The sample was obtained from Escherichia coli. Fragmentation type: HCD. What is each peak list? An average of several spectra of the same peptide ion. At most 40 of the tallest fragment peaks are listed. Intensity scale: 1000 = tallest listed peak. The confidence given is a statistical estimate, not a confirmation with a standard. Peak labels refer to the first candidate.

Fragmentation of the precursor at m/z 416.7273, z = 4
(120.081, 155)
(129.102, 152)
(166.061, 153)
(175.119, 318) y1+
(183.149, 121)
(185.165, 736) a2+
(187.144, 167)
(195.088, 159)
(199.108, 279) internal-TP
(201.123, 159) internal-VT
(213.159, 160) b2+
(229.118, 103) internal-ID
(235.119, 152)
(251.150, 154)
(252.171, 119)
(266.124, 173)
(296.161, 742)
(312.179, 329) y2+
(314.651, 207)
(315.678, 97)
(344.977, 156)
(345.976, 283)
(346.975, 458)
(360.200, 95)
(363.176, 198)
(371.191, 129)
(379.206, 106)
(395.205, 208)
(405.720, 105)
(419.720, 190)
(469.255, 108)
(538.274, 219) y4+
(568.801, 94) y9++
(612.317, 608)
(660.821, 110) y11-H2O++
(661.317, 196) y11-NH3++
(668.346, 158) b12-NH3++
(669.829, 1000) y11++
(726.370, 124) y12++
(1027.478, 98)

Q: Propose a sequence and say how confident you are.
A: IVIDSQNRVTPEHR
Conf.: 0.99

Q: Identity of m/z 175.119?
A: What appears at m/z 175.119 is y1+, namely the last residue (R), charge 1+.

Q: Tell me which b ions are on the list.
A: b2.